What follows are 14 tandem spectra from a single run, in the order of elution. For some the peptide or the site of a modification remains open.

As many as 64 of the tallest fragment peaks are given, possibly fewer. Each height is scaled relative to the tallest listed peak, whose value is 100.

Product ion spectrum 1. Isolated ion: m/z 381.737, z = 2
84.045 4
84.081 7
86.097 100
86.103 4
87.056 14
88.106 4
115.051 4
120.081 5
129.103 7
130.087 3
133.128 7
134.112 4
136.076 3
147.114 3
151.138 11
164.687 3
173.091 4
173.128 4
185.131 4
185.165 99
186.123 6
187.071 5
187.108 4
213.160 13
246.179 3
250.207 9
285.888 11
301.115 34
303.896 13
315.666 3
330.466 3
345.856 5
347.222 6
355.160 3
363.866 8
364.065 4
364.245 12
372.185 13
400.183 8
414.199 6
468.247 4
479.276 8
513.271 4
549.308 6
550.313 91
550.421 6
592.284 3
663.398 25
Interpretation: VIADNVK[Label:2H(4)] (confidence 0.99)
Explained intensity: 73% | Backbone bonds with an ion: 5 of 6 | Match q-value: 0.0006
Annotation: 86.097 -> immonium L/I, 185.165 -> a2, 550.313 -> y5, 301.115 -> internal-ADN, 663.398 -> y6, 87.056 -> immonium N, 213.160 -> b2, 151.138 -> y1, 250.207 -> y2, 400.183 -> internal-ADNV, 479.276 -> y4, 133.128 -> y1-H2O, 347.222 -> y3-NH3, 414.199 -> internal-IADN, 187.071 -> internal-AD, 134.112 -> y1-NH3, 513.271 -> b5

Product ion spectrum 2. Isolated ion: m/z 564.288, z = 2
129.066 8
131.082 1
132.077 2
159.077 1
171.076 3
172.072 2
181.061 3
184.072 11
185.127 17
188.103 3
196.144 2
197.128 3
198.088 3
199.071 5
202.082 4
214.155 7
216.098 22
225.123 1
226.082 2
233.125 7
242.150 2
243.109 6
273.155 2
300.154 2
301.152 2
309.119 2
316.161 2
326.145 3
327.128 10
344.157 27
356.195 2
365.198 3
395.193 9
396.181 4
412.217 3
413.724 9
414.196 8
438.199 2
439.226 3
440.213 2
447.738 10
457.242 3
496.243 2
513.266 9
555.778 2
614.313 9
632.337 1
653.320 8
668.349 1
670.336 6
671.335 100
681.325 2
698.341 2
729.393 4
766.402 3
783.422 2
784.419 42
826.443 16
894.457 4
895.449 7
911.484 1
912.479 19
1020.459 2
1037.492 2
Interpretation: TNQIGTVNDR[Label:13C(6)15N(4)] (confidence 0.99)
Explained intensity: 72% | Backbone bonds with an ion: 8 of 9 | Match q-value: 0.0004
Annotation: 671.335 -> y6, 784.419 -> y7, 344.157 -> b3, 216.098 -> b2, 912.479 -> y8, 185.127 -> y1, 447.738 -> y8-H2O++, 327.128 -> b3-NH3, 614.313 -> y5, 513.266 -> y4, 414.196 -> y3, 653.320 -> y6-H2O, 895.449 -> y8-NH3, 214.155 -> internal-QI-CO, 243.109 -> internal-NQ, 199.071 -> b2-NH3, 326.145 -> b3-H2O, 188.103 -> a2, 198.088 -> b2-H2O, 439.226 -> b4-H2O, 766.402 -> y7-H2O, 457.242 -> b4, 300.154 -> y2, 555.778 -> parent-NH3++, 242.150 -> internal-QI, 316.161 -> a3, 356.195 -> internal-NQI, 440.213 -> b4-NH3, 131.082 -> internal-GT-CO, 159.077 -> internal-GT

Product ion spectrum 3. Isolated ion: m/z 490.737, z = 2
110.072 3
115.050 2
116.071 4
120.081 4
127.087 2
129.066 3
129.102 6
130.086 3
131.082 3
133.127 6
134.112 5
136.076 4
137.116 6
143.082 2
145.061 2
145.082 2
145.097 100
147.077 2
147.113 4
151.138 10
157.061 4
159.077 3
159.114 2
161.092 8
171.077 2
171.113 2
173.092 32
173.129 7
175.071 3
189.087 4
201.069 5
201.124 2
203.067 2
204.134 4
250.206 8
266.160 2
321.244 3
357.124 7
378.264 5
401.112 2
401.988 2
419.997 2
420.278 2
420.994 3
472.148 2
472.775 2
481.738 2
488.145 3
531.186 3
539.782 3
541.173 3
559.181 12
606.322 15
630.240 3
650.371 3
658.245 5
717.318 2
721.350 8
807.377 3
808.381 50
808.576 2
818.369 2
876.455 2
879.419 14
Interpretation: TASDC[+125.0477]GAVK[+4.0251] (confidence 0.90)
Annotation: 145.097 -> a2, 808.381 -> y7, 173.092 -> b2, 606.322 -> y5, 879.419 -> y8, 151.138 -> y1, 250.206 -> y2, 721.350 -> y6, 357.124 -> internal-C[+125.0477]GA, 133.127 -> y1-H2O, 134.112 -> y1-NH3, 378.264 -> y4, 321.244 -> y3, 159.077 -> internal-AS, 131.082 -> internal-AS-CO, 175.071 -> internal-SD-CO, 488.145 -> internal-SDC[+125.0477]G, 129.066 -> internal-GA, 203.067 -> internal-SD, 171.113 -> internal-AV, 472.148 -> internal-DC[+125.0477]GA, 401.112 -> internal-DC[+125.0477]G

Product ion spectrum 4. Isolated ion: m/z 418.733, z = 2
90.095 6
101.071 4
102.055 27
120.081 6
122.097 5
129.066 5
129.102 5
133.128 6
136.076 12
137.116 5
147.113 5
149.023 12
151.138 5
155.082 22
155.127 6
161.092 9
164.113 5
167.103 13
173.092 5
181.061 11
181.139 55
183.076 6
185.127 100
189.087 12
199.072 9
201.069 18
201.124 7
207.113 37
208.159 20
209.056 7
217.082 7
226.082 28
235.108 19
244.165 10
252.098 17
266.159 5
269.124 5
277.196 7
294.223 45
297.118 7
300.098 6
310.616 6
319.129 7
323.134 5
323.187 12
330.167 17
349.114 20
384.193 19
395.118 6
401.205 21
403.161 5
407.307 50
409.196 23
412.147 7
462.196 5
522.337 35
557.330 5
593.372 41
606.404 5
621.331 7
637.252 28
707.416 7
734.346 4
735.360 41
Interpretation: ENADIIR[Label:13C(6)] (confidence 0.99)
Explained intensity: 32% | Backbone bonds with an ion: 6 of 6 | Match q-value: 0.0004
Annotation: 181.139 -> y1, 407.307 -> y3, 294.223 -> y2, 593.372 -> y5, 522.337 -> y4, 226.082 -> b2-H2O, 102.055 -> a1, 707.416 -> y6, 277.196 -> y2-NH3, 297.118 -> b3-H2O, 412.147 -> b4-H2O, 164.113 -> y1-NH3

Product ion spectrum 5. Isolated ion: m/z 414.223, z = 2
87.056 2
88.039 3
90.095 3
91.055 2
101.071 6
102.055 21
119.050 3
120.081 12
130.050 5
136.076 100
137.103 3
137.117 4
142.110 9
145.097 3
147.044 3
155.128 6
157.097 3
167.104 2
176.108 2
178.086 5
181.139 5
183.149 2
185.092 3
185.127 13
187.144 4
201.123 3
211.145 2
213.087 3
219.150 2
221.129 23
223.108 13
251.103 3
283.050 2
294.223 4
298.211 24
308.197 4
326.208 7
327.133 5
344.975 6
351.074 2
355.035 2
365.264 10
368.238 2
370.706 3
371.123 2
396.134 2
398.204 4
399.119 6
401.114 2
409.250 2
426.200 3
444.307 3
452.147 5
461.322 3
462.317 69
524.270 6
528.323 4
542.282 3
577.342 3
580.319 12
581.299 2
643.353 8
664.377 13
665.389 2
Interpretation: SPDTFVR[Label:13C(6)] (confidence 0.50) / another sequence or form (confidence 0.50)
Annotation: 120.081 -> immonium F, 643.353 -> y5, 181.139 -> y1, 528.323 -> y4, 370.706 -> y6++, 88.039 -> immonium D, 157.097 -> a2, 185.092 -> b2

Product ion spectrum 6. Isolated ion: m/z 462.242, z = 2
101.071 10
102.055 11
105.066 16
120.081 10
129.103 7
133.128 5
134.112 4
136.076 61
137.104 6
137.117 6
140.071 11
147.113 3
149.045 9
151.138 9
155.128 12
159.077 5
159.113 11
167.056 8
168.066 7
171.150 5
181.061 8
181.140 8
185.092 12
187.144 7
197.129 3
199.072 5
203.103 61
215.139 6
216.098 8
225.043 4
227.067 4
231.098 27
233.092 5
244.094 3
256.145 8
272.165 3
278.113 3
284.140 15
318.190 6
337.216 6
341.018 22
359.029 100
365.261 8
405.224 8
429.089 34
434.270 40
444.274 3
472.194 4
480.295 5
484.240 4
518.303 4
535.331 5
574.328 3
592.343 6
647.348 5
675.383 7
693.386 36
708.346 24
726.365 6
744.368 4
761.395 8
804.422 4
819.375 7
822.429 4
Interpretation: TETGTPWK[Label:2H(4)] (confidence 0.99)
Explained intensity: 29% | Backbone bonds with an ion: 6 of 7 | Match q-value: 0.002
Annotation: 203.103 -> a2, 434.270 -> y3, 693.386 -> y6, 231.098 -> b2, 102.055 -> immonium E, 151.138 -> y1, 675.383 -> y6-H2O, 337.216 -> y2, 592.343 -> y5, 133.128 -> y1-H2O, 822.429 -> y7, 134.112 -> y1-NH3, 804.422 -> y7-H2O, 574.328 -> y5-H2O

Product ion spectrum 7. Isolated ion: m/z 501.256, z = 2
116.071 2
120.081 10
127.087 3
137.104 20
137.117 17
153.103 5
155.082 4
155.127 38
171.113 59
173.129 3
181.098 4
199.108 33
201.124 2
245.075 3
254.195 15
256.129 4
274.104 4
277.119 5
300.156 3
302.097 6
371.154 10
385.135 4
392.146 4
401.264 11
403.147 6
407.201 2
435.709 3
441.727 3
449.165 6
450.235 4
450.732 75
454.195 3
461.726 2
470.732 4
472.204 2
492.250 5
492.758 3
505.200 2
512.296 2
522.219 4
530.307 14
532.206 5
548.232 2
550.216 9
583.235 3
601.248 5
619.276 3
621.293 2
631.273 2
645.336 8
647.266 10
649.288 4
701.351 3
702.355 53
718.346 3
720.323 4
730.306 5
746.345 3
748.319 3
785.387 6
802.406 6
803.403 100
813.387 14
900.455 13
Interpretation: TPTGDEFVK[Label:13C(6)15N(2)] (confidence 0.99)
Explained intensity: 81% | Backbone bonds with an ion: 8 of 8 | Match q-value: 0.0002
Annotation: 803.403 -> y7, 450.732 -> y8++, 171.113 -> a2, 702.355 -> y6, 155.127 -> y1, 199.108 -> b2, 137.117 -> y1-H2O, 254.195 -> y2, 530.307 -> y4, 900.455 -> y8, 401.264 -> y3, 647.266 -> internal-PTGDEF, 371.154 -> internal-PTGD, 120.081 -> immonium F, 645.336 -> y5, 449.165 -> internal-GDEF, 785.387 -> y7-H2O, 403.147 -> internal-TGDE, 302.097 -> internal-GDE, 492.250 -> parent-H2O++, 601.248 -> b6, 730.306 -> b7-H2O, 277.119 -> internal-EF, 274.104 -> internal-TGD, 181.098 -> b2-H2O, 256.129 -> internal-PTG, 392.146 -> internal-DEF, 720.323 -> a7, 748.319 -> b7, 583.235 -> b6-H2O, 454.195 -> b5-H2O, 300.156 -> b3, 245.075 -> internal-DE, 441.727 -> y8-H2O++, 472.204 -> b5, 512.296 -> y4-H2O

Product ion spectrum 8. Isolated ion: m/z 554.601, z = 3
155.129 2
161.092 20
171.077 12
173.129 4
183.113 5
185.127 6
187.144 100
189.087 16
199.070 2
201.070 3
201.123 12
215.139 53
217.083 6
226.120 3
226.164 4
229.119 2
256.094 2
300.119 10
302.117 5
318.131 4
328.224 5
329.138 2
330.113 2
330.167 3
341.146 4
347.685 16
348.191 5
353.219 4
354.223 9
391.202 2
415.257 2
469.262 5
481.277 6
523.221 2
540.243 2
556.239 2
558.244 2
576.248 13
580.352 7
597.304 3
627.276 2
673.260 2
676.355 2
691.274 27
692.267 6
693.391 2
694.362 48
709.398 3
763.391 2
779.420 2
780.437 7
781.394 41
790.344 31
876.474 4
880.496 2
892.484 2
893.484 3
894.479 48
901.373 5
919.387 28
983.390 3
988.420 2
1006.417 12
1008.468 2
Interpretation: no peptide assigned

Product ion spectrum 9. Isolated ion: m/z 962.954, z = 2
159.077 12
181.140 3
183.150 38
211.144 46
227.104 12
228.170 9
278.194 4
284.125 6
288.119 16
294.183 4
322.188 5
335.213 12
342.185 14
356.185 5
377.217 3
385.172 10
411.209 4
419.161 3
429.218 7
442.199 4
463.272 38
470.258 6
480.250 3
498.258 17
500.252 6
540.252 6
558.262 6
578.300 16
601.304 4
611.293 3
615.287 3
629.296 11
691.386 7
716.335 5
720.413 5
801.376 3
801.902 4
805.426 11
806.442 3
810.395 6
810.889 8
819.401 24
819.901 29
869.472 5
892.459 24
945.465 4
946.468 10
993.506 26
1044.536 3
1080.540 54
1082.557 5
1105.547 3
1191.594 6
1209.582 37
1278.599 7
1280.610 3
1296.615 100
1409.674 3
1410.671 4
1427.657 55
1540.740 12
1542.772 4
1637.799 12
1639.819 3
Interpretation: TGEPLMSESTSNIDQGPR[Label:13C(6)] (confidence 0.99)
Explained intensity: 86% | Backbone bonds with an ion: 16 of 17 | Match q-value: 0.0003
Annotation: 1296.615 -> y12, 1427.657 -> y13, 1080.540 -> y10, 211.144 -> internal-PL, 463.272 -> y4, 183.150 -> internal-PL-CO, 1209.582 -> y11, 819.901 -> y15++ iso1, 993.506 -> y9, 819.401 -> y15++, 892.459 -> y8, 498.258 -> b5, 288.119 -> b3, 578.300 -> y5, 342.185 -> internal-PLM, 1637.799 -> y15, 227.104 -> internal-EP, 159.077 -> b2, 335.213 -> y3, 1540.740 -> y14, 629.296 -> b6, 805.426 -> y7, 385.172 -> b4, 810.889 -> y15-NH3++, 429.218 -> internal-PLMS, 1278.599 -> y12-H2O, 691.386 -> y6, 284.125 -> internal-GEP, 470.258 -> a5, 558.262 -> internal-PLMSE, 810.395 -> y15-H2O++, 716.335 -> b7, 278.194 -> y2, 601.304 -> a6, 611.293 -> b6-H2O, 480.250 -> b5-H2O, 181.140 -> y1

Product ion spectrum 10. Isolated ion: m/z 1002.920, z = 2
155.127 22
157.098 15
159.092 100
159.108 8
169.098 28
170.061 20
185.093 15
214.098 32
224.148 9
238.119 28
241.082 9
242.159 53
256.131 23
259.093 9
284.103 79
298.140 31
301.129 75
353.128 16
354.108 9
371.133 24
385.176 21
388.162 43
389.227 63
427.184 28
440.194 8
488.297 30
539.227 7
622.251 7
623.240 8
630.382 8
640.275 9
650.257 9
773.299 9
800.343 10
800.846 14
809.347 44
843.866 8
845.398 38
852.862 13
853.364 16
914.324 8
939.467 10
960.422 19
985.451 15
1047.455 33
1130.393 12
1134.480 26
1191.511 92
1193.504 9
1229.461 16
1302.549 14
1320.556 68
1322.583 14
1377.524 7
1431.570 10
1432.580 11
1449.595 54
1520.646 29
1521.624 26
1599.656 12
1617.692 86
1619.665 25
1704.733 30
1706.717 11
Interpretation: WNSPAEEGSSDC[+125.0477]EVFSK[+8.0142] (confidence 0.90)
Annotation: 159.092 -> immonium W, 1191.511 -> y10, 1617.692 -> y14, 284.103 -> b2-NH3, 301.129 -> b2, 1320.556 -> y11, 389.227 -> y3, 1449.595 -> y12, 242.159 -> y2, 809.347 -> y14++, 388.162 -> b3, 845.398 -> y6, 1047.455 -> y8, 298.140 -> internal-PAE, 488.297 -> y4, 1704.733 -> y15, 1520.646 -> y13, 238.119 -> internal-SPA-H2O, 427.184 -> internal-PAEE, 169.098 -> internal-PA, 1134.480 -> y9, 371.133 -> b3-NH3, 256.131 -> internal-SPA, 155.127 -> y1, 960.422 -> y7, 853.364 -> y15++ iso1, 157.098 -> internal-SP-CO, 185.093 -> internal-SP, 800.846 -> y14-H2O++ iso1, 1302.549 -> y11-H2O, 852.862 -> y15++, 1432.580 -> y12-NH3, 800.343 -> y14-H2O++, 1431.570 -> y12-H2O, 259.093 -> internal-EE, 224.148 -> y2-H2O, 241.082 -> internal-EE-H2O, 843.866 -> y15-H2O++, 539.227 -> b5-NH3

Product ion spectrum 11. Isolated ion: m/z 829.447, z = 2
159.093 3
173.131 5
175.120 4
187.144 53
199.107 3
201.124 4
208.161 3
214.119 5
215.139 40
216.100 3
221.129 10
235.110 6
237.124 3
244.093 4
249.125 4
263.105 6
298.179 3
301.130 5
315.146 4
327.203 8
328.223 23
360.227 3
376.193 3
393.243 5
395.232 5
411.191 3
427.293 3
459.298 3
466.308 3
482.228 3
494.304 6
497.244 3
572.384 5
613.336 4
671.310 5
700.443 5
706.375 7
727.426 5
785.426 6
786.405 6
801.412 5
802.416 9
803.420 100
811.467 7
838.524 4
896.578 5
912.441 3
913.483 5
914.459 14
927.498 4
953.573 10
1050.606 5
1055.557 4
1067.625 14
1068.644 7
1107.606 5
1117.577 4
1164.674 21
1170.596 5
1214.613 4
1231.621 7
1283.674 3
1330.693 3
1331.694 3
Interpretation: TIIVNWQPPSEANGK[Label:2H(4)] (confidence 0.99)
Explained intensity: 60% | Backbone bonds with an ion: 9 of 14 | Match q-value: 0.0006
Annotation: 803.420 -> y8, 187.144 -> a2, 215.139 -> b2, 328.223 -> b3, 914.459 -> y9-NH3, 327.203 -> internal-IVN, 1231.621 -> y11, 706.375 -> y7, 786.405 -> y8-NH3, 785.426 -> y8-H2O, 301.130 -> internal-NW, 727.426 -> b6, 393.243 -> y4, 913.483 -> y9-H2O, 214.119 -> internal-VN, 315.146 -> internal-WQ, 1117.577 -> y10, 427.293 -> b4, 1331.694 -> y12 iso1, 1330.693 -> y12, 159.093 -> immonium W, 208.161 -> y2, 482.228 -> internal-PPSEA, 411.191 -> internal-PPSE

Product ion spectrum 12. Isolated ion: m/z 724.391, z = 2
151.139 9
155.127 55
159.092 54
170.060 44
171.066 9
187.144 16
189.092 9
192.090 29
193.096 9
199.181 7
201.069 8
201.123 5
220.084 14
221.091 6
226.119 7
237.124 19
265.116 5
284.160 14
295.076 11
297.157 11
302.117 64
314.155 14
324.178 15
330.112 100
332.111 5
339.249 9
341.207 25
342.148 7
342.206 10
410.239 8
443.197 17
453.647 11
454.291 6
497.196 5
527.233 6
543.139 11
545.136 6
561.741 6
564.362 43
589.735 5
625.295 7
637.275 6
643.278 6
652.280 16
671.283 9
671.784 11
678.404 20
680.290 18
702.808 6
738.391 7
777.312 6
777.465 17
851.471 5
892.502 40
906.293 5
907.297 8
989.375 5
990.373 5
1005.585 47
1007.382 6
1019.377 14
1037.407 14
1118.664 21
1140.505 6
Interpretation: TC[+125.0477]ILDVNPQALK[+8.0142] (confidence 0.90)
Annotation: 330.112 -> b2, 302.117 -> a2, 155.127 -> y1, 1005.585 -> y9, 564.362 -> y5, 892.502 -> y8, 1118.664 -> y10, 678.404 -> y6, 777.465 -> y7, 443.197 -> b3, 314.155 -> internal-C[+125.0477]I-CO, 297.157 -> internal-PQA, 342.206 -> internal-ILD, 339.249 -> y3, 410.239 -> internal-PQAL, 226.119 -> internal-PQ, 342.148 -> internal-C[+125.0477]I

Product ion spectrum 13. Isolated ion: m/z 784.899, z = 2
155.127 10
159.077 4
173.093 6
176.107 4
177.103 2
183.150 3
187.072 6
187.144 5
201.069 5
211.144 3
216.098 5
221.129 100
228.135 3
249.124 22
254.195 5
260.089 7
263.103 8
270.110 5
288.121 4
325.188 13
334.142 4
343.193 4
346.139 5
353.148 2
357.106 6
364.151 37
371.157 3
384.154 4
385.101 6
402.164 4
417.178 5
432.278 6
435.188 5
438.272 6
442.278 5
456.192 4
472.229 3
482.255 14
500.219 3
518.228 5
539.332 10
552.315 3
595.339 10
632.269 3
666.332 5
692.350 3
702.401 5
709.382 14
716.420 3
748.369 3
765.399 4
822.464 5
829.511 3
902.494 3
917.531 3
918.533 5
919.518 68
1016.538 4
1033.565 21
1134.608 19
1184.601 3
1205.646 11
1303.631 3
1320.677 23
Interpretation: TFDATNPLNLC[+125.0477]VK[+8.0142] (confidence 0.90)
Annotation: 221.129 -> a2, 919.518 -> y7, 364.151 -> b3, 1320.677 -> y11, 249.124 -> b2, 1033.565 -> y8, 1134.608 -> y9, 709.382 -> y5, 482.255 -> y3, 325.188 -> internal-NPL, 1205.646 -> y10, 155.127 -> y1, 595.339 -> y4, 263.103 -> internal-FD, 173.093 -> internal-AT, 438.272 -> internal-PLNL, 187.072 -> internal-DA, 270.110 -> internal-DAT-H2O, 346.139 -> b3-H2O, 822.464 -> y6, 666.332 -> internal-PLNLC[+125.0477], 435.188 -> b4, 518.228 -> b5-H2O, 216.098 -> internal-TN, 254.195 -> y2, 417.178 -> b4-H2O, 402.164 -> internal-DATN, 765.399 -> internal-PLNLC[+125.0477]V, 334.142 -> internal-FDA, 288.121 -> internal-DAT, 456.192 -> internal-NLC[+125.0477], 159.077 -> internal-DA-CO, 1016.538 -> y8-NH3, 902.494 -> y7-NH3, 211.144 -> internal-PL, 228.135 -> internal-LN, 183.150 -> internal-PL-CO, 632.269 -> b6-H2O, 692.350 -> y5-NH3

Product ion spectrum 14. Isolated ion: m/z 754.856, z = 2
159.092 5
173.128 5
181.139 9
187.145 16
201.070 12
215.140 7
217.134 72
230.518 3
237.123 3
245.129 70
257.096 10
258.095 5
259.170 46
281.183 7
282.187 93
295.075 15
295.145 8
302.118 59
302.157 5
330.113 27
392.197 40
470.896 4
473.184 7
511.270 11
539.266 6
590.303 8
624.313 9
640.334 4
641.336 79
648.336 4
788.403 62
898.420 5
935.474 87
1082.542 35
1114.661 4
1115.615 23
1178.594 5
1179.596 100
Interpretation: TC[+125.0477]PFFFPFDTR[+6.0201] (confidence 0.90)
Annotation: 1179.596 -> y9, 282.187 -> y2, 935.474 -> y7, 641.336 -> y5, 217.134 -> internal-PF-CO, 245.129 -> internal-PF, 788.403 -> y6, 302.118 -> a2, 392.197 -> internal-PFF, 1082.542 -> y8, 330.113 -> b2, 181.139 -> y1, 624.313 -> y5-NH3, 295.145 -> internal-FF, 590.303 -> y9++, 473.184 -> internal-C[+125.0477]PF, 539.266 -> internal-PFFF

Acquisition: The biological source of the sample is Homo sapiens. The digestion used trypsin. For these measurements the instrument was Q Exactive Plus and fragmentation was done by HCD.